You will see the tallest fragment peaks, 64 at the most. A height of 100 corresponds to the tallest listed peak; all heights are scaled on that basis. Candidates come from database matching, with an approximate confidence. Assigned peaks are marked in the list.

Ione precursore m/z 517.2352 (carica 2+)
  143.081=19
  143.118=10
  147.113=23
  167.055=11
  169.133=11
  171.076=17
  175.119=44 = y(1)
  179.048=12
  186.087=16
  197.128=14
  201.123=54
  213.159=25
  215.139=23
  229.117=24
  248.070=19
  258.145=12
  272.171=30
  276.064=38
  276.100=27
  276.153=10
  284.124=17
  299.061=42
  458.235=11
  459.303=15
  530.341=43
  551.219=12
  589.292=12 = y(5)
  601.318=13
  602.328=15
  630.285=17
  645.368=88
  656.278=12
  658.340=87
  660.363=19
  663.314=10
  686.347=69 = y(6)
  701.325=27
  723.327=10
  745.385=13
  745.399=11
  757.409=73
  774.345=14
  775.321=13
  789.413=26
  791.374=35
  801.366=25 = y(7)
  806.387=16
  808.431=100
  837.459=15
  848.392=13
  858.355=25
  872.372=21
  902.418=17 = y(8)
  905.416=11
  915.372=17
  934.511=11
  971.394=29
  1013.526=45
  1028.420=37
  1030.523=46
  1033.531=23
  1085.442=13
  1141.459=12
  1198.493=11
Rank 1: MTDPDEVAR
Chance of being right: 90%
Modified residues: none | Elemental formula: C41H68N12O17S | Calculated mass: 1032.4546 Da | Mass error: +1.2 ppm | Bonds covered: 5 of 8 | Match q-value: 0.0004 | Measured neutral mass: 1032.456 Da | Stretches of unproven order: D5-A8

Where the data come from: Sample source (organism): Homo sapiens. The sample: material: kidney glomeruli (laser-microdissected, FFPE biopsy); clinical group: membranous nephropathy. Proteins were cut into peptides with trypsin. The mass spectrometer was Q Exactive.